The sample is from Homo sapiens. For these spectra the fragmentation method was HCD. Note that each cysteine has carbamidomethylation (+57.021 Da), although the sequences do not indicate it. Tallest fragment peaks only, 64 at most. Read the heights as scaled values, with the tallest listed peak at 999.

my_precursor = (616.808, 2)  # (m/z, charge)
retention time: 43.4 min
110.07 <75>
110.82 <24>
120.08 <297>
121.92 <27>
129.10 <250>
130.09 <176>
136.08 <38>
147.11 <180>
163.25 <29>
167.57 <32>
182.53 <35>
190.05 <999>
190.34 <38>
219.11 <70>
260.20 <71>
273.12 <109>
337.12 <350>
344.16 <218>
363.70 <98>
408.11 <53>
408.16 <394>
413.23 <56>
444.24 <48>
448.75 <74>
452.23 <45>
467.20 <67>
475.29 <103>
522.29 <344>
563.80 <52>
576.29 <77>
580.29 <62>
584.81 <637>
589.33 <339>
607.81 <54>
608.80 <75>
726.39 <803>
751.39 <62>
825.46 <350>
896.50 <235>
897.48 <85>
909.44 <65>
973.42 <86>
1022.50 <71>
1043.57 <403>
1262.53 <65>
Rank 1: (+42.01)-M(+15.99)FAVHNSQLK
Reliability: almost certain
Runners-up: none
Mods: acetylation on the N-terminus and oxidation on M1; Molecular formula: C54H85N15O16S; Backbone bonds with an ion: 8 of 9; Protein match: Telomerase-binding protein EST1A (SMG6, Q86US8); Measured neutral mass: 1231.601 Da; Order taken from the database: S7-Q8
Ions assigned: H immonium 110.07 | F immonium 120.08 | y(1)-H2O 129.10 | y(1)-NH3 130.09 | y(1) 147.11 | b(1) 190.05 | int. FA 219.11 | y(2) 260.20 | b(2)-CH4SO 273.12 | b(2) 337.12 | b(3)-CH4SO 344.16 | y(6)(2+) 363.70 | b(3) 408.16 | y(7)(2+) 413.23 | y(8)(2+) 448.75 | int. HNSQ 467.20 | y(4) 475.29 | y(9)(2+) 522.29 | b(5)-CH4SO 580.29 | precursor-CH4SO(2+) 584.81 | y(5) 589.33 | precursor-H2O(2+) 607.81 | y(6) 726.39 | y(7) 825.46 | y(8) 896.50 | b(8) 973.42 | b(9)-CH4SO 1022.50 | y(9) 1043.57